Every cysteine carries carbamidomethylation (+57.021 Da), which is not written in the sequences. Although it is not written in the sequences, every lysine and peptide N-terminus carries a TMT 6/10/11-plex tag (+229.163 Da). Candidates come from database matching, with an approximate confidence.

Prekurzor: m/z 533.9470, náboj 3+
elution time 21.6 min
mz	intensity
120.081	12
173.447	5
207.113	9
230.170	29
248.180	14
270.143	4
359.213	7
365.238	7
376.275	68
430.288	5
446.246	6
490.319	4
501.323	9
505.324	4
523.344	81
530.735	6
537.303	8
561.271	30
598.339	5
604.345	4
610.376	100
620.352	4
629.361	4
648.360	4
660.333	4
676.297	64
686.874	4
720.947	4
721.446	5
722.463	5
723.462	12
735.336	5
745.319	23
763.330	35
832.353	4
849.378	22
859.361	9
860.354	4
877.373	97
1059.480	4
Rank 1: ESDDSNLSFK
Assignment confidence: 0.99
Modified residues: only the fixed ones; Elemental formula: C63[13C]8H112N14[15N]2O25; Precursor mass error: -0.1 ppm
Assignments:
120.081  imm(F)
230.170  intact tag
359.213  b1
376.275  y1
446.246  b2
523.344  y2
561.271  b3
610.376  y3
676.297  b4
723.462  y4
735.336  a5
745.319  b5-18
763.330  b5
849.378  a6
859.361  b6-18
860.354  b6-17
877.373  b6
1059.480  b8-18

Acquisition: Taxonomy: Arabidopsis thaliana. Recorded for this sample: material: seedling. The enzyme used for digestion was trypsin. These are HCD spectra acquired on Q Exactive.